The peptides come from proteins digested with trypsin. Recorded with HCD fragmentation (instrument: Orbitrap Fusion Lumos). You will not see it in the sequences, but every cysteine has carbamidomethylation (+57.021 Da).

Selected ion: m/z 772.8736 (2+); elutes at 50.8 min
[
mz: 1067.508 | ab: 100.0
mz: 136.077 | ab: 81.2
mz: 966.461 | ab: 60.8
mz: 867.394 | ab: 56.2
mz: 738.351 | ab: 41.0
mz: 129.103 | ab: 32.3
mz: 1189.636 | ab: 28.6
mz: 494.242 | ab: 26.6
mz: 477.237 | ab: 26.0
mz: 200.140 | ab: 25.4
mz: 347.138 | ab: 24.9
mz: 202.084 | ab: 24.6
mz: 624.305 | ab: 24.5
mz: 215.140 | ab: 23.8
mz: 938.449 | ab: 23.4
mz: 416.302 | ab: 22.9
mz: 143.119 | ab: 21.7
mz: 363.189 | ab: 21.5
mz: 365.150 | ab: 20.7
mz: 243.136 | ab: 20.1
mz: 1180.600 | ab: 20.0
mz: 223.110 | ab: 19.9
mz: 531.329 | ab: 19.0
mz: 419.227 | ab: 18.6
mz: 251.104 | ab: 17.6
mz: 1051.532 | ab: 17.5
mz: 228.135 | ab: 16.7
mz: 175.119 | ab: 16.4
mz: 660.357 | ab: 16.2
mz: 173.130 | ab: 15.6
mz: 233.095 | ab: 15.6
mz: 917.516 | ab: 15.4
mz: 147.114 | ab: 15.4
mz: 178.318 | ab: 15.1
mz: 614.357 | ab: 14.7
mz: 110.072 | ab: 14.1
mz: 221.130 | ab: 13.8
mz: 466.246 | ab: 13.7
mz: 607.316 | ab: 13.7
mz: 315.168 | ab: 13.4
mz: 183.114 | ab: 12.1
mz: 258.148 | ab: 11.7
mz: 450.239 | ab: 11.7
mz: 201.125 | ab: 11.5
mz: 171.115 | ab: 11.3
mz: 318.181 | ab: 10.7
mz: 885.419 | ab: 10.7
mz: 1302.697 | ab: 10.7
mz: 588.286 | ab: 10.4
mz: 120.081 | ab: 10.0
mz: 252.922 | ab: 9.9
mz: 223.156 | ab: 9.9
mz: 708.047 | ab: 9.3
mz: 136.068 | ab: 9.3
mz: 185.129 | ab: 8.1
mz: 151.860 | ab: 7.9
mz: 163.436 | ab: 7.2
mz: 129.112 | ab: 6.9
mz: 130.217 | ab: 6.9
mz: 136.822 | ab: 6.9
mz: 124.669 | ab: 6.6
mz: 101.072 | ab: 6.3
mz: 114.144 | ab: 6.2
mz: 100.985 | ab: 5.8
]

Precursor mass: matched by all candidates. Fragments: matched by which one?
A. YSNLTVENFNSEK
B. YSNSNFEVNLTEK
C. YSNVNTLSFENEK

Answer: A (YSNLTVENFNSEK). Matched b and y fragment ions: 11 for A, 4 for B and 4 for C.

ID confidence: 99%
Annotated peaks: [(147.11, "y1"), (363.19, "y3"), (477.24, "y4"), (624.31, "y5"), (738.35, "y6"), (867.39, "y7"), (966.46, "y8"), (1067.51, "y9"), (1180.60, "y10"), (251.10, "b2"), (365.15, "b3"), (129.10, "y1-H2O"), (258.15, "y2-H2O"), (233.10, "b2-H2O"), (347.14, "b3-H2O"), (223.11, "a2"), (173.13, "TV-CO internal"), (183.11, "TV-H2O internal"), (200.14, "NL-CO internal"), (201.13, "TV internal"), (202.08, "SN internal"), (215.14, "LT internal"), (228.14, "NL internal"), (315.17, "SNL internal"), (120.08, "immonium F"), (136.08, "immonium Y")]